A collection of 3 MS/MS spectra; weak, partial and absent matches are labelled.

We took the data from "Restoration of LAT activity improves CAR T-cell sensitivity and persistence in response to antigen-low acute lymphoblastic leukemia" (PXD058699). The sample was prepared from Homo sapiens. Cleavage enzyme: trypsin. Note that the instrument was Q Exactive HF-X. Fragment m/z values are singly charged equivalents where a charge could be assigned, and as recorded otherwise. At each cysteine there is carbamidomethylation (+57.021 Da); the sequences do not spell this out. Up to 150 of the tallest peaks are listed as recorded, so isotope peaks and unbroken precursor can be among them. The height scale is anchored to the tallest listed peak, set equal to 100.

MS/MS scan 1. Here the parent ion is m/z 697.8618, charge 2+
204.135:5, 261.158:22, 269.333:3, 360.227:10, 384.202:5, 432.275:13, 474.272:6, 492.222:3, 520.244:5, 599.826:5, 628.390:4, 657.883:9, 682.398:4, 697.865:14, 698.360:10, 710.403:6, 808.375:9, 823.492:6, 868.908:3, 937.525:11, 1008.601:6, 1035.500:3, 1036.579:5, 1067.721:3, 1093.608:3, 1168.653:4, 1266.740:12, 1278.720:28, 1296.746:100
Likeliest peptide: RASS(ph)LNVLNVGGK
How sure: 65%
Also possible: RAS(ph)SLNVLNVGGK (35%)
Positional isomers that this scan does not fully resolve.
Annotation for the first candidate:
- 204.135: y2+
- 261.158: y3+
- 360.227: y4+
- 384.202: b4-H3PO4+
- 474.272: y5+
- 697.865: p++
- 710.403: b7-H3PO4+
- 808.375: b7+
- 823.492: b8-H3PO4+
- 937.525: b9-H3PO4+
- 1035.500: b9+
- 1093.608: b11-H3PO4+

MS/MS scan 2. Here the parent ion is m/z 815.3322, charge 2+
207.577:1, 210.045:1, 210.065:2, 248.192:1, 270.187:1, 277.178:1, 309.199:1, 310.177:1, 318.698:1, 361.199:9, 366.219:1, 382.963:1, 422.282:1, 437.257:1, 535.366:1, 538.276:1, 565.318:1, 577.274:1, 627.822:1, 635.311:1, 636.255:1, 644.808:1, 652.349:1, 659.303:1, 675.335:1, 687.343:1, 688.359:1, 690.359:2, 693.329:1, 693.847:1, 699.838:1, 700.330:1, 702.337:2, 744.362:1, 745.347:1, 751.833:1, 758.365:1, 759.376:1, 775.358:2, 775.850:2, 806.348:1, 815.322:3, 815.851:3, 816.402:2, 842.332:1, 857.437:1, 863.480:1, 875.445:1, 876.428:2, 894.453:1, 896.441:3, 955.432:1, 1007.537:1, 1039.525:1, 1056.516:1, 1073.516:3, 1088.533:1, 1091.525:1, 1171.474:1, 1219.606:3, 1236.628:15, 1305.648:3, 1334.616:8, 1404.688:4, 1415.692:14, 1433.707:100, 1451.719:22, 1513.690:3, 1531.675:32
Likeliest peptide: GAS(ph)PSRHS(ph)ISEWR
How sure: 90%
Also possible: GAS(ph)PS(ph)RHSISEWR (5%)
Positional isomers that this scan does not fully resolve.
Annotation for the first candidate:
- 361.199: y2+
- 538.276: b6-H3PO4+
- 577.274: y4+
- 636.255: b6+
- 659.303: y10-NH3++
- 675.335: b7-H3PO4+
- 690.359: y5+
- 759.376: y6-H3PO4+
- 842.332: b8-H3PO4+
- 896.441: y7-H3PO4+
- 955.432: b9-H3PO4+
- 1171.474: b11-H3PO4+
- 1236.628: y10-H3PO4+
- 1334.616: y10+

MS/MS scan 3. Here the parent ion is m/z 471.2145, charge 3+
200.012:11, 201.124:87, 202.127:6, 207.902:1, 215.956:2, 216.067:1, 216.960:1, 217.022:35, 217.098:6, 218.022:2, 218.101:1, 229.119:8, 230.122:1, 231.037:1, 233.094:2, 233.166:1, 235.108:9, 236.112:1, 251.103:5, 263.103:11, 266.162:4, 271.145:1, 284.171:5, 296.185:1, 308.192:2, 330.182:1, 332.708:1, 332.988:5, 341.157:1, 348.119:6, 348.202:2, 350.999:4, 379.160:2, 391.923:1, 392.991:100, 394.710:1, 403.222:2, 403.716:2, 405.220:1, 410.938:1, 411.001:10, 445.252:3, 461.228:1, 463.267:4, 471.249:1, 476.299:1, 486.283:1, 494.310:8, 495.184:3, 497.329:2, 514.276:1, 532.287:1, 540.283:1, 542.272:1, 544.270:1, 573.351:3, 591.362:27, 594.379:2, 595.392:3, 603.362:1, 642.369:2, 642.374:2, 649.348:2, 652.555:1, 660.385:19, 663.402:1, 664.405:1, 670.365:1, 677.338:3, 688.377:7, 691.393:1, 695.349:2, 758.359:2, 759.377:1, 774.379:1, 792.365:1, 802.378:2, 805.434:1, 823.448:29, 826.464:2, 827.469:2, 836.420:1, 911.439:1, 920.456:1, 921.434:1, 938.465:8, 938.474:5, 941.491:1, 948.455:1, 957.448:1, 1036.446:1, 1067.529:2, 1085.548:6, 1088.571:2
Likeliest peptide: DLFDYS(ph)PPLHK
How sure: 99%
Also possible: none in contention
Annotation:
- 201.124: a2+
- 202.127: a2+ M+1
- 229.119: b2+
- 230.122: b2+ M+1
- 235.108: internal-FD-CO
- 236.112: internal-FD-CO M+1
- 263.103: internal-FD
- 266.162: y2-H2O+
- 284.171: y2+
- 296.185: y5++
- 348.202: internal-PLH
- 476.299: y4-H2O+
- 494.310: y4+
- 591.362: y5+
- 660.385: y6-H3PO4+
- 758.359: y6+
- 823.448: y7-H3PO4+
- 921.434: y7+
- 938.474: y8-H3PO4+
- 1036.446: y8+
- 1085.548: y9-H3PO4+